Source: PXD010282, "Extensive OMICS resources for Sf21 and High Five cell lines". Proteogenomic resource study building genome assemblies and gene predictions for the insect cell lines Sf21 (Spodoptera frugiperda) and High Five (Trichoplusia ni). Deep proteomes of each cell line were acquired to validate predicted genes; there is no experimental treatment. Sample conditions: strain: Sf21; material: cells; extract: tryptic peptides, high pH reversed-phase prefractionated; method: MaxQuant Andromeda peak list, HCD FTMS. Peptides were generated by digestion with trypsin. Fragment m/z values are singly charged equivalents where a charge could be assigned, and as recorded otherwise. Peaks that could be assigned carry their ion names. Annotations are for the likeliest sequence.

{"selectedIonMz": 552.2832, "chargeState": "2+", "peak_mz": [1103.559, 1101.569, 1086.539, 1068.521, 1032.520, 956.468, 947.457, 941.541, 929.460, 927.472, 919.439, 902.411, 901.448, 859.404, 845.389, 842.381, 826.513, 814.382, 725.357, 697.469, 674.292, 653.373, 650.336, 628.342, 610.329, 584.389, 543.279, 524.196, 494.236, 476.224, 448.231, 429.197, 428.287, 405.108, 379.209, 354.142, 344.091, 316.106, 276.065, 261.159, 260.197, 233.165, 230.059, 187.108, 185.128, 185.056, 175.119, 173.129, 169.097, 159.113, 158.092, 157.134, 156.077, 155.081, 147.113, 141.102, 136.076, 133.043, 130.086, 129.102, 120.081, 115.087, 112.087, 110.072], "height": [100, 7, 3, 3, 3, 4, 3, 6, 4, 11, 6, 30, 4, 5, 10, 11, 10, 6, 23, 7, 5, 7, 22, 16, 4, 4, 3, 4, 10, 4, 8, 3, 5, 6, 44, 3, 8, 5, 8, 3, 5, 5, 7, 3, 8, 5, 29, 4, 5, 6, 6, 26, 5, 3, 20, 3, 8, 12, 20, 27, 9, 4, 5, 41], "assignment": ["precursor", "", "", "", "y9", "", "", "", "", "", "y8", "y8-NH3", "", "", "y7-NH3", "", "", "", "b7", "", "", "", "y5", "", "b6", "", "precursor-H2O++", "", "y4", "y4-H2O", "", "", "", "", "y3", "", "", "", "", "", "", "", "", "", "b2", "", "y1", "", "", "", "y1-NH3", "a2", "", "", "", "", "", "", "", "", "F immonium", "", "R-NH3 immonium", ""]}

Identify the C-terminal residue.
Arginine, R.

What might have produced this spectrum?
ALGPDRN[Deamidated]GFR
Est. probability: 99%
Other possibilities: nothing close

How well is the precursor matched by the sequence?
Calculation gives m/z 552.2833, hence an error of -0.1 ppm.

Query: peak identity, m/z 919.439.
The signal at m/z 919.439 corresponds to y8, namely the last 8 residues (GPDRNGFR), charge 1+.

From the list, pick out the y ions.
y1, y3, y4, y5, y8 and y9.